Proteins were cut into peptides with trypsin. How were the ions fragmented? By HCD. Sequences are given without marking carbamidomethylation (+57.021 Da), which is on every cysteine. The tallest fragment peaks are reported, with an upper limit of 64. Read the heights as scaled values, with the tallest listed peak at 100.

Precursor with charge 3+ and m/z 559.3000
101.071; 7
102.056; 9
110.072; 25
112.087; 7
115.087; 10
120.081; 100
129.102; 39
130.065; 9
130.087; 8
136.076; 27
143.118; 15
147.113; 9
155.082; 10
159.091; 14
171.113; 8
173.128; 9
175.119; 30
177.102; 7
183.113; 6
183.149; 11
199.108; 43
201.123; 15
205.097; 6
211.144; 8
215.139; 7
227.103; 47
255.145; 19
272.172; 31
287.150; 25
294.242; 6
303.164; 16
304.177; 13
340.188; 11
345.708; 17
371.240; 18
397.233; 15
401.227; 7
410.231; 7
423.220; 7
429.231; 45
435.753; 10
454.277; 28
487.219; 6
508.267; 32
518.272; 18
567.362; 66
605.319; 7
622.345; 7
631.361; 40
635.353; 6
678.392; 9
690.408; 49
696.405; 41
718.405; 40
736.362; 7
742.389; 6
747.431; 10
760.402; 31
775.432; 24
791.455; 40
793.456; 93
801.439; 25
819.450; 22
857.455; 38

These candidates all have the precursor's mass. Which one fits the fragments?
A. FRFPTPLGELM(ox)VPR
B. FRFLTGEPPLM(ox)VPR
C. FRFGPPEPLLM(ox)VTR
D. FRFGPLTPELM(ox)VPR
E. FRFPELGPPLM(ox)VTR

Which one? D, FRFGPLTPELM(ox)VPR. Matches (b and y ions) = 7 for A, 6 for B, 6 for C, 15 for D and 3 for E.

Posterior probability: 90%
Annotation: E immonium = 102.056, R-NH3 immonium = 112.087, F immonium = 120.081, int(GP) = 155.082, int(TP-CO) = 171.113, y1 = 175.119, int(FG-CO) = 177.102, int(PL-CO) = 183.149, int(TP) = 199.108, int(FG) = 205.097, int(PL) = 211.144, int(LT) = 215.139, int(PE) = 227.103, y2-NH3 = 255.145, y2 = 272.172, b2-NH3 = 287.150, b5++ = 303.164, b2 = 304.177, int(PEL) = 340.188, y3 = 371.240, y7-CH4SO++ = 397.233, b7-H2O++ = 401.227, b7++ = 410.231, y7++ = 429.231, y4-CH4SO = 454.277, int(PELM(ox)) = 487.219, b4 = 508.267, y4 = 518.272, y5-CH4SO = 567.362, b5 = 605.319, y5 = 631.361, a6 = 690.408, y6-CH4SO = 696.405, b6 = 718.405, y6-H2O = 742.389, y6 = 760.402, a7 = 791.455, y7-CH4SO = 793.456, b7-H2O = 801.439, b7 = 819.450, y7 = 857.455